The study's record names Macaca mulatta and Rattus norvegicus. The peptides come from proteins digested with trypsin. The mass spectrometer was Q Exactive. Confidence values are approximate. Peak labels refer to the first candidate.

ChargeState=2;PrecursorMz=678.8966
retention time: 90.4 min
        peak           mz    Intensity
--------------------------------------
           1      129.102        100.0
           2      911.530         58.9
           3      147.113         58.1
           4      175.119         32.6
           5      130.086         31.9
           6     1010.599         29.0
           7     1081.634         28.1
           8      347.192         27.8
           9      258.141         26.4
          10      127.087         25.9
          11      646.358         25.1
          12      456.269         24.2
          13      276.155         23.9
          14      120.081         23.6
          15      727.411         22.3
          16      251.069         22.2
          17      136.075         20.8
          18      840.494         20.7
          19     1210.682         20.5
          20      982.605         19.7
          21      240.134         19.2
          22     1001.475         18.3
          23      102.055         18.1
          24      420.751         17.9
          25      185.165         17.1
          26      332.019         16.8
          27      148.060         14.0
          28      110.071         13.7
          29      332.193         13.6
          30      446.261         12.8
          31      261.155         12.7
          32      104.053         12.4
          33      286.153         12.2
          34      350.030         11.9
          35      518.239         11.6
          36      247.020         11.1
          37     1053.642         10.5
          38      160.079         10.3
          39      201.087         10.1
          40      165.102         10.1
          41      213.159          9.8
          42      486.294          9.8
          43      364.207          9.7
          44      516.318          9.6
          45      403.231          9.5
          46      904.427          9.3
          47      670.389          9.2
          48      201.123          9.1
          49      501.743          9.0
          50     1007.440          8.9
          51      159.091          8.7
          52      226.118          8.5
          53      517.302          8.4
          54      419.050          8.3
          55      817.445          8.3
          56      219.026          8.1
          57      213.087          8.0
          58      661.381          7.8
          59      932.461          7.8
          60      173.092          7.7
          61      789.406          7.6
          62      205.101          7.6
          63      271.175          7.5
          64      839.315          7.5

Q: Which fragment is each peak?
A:
- 147.113: y_1+
- 276.155: y_2+
- 347.192: y_3+
- 446.261: y_4+
- 517.302: y_5+
- 486.294: y_9++
- 727.411: b_6+
- 364.207: b_6++
- 840.494: b_7+
- 420.751: b_7++
- 911.530: b_8+
- 456.269: b_8++
- 1010.599: b_9+
- 1081.634: b_10+
- 1210.682: b_11+
- 129.102: y_1-H2O+
- 130.086: y_1-NH3+
- 982.605: a_9+
- 1053.642: a_10+
- 670.389: precursor-NH3++
- 102.055: E immonium

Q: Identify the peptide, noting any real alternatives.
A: RTQEVLLAVAEK
Conf.: 0.99
Probable co-eluting peptide: VWEVKDSKEDSDVLAAGGK (3+, m/z 678.34): y_3+ 261.155, b_2+ 286.153, y_4+ 332.193, y_5+ 403.231, y_6+ 516.318, y_9+ 817.445